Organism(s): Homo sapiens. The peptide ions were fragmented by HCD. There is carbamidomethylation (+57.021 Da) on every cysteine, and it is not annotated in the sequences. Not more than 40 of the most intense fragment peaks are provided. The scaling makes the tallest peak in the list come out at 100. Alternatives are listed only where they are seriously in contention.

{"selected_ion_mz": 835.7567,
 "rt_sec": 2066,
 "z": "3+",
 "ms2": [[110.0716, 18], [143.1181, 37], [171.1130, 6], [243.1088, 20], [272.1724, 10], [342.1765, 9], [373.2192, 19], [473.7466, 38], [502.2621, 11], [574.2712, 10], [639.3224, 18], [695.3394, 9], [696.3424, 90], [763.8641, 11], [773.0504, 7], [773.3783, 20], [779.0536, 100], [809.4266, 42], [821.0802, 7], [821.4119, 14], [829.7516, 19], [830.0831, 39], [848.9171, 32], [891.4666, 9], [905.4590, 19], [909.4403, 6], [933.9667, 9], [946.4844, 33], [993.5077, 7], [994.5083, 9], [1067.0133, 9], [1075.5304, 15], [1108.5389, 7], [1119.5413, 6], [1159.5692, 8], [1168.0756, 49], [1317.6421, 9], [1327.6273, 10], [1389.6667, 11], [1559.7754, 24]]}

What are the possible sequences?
{"GIPYTRPTETSNLEHLGHETPR": "99%"}

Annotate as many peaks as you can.
110.0716 imm H, 143.1181 a2, 171.1130 b2, 272.1724 y2, 373.2192 y3, 473.7466 y8^2+, 502.2621 y4, 639.3224 y5, 695.3394 y12^2+, 696.3424 y6, 779.0536 y20^3+, 809.4266 y7, 829.7516 p-H2O^3+, 830.0831 p-NH3^3+, 848.9171 b15^2+, 905.4590 b16^2+, 909.4403 y16^2+, 933.9667 b17^2+, 946.4844 y8, 1067.0133 b19^2+, 1075.5304 y9, 1108.5389 b20-H2O^2+, 1119.5413 y19^2+, 1159.5692 y20-NH3^2+, 1168.0756 y20^2+, 1317.6421 b12, 1559.7754 b14